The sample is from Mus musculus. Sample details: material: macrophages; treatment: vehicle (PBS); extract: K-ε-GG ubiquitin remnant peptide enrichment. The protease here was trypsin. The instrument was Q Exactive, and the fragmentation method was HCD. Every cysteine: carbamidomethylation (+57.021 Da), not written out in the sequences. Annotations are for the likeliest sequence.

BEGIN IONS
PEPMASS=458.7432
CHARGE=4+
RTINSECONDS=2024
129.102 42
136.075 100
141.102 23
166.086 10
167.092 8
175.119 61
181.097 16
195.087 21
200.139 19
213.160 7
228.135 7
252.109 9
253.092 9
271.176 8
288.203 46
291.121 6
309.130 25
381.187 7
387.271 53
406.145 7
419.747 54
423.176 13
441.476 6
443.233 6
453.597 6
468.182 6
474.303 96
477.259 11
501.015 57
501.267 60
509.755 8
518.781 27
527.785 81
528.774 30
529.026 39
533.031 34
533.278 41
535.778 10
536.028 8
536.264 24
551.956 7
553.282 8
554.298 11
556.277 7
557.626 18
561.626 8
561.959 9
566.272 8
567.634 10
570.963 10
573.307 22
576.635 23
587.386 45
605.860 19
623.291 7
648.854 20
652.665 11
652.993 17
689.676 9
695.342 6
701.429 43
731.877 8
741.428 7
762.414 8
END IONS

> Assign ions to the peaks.
y1 +R	175.12
y2 +L	288.20
y3 +V	387.27
y4 +S	474.30
y5 +L	587.39
y6 +N	701.43
y7 2+ +H	419.75
y8 2+ +D	477.26
y9 2+ +T	527.79
y10 2+ +K[+114.0429]	648.85
y12 2+ +NL	762.41
y13 3+ +H	554.30
y14 3+ +G	573.31
b3 +NGH	309.13
b4 +N	423.18
b9 2+	566.27
b10 2+ +N	623.29
b14 3+	553.28
y2-NH3	271.18
y9-H2O 2+	518.78
b3-H2O	291.12
b4-NH3	406.15
b6-NH3 2+	381.19
int(GH-CO)	167.09
int(GH)	195.09
int(NL-CO)	200.14
int(VL)	213.16
int(NL)	228.14
int(HN)	252.11
int(DH)	253.09
int(TDHN)	468.18

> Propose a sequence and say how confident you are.
NGHNLK[+114.0429]TDHNLSVLR
Confidence in the match: 0.99

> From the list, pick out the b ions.
b3, b4, b9, b10 and b14.

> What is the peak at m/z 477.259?
The ion y8 2+ gives the peak at m/z 477.259; it corresponds to the last 8 residues (DHNLSVLR), charge 2+.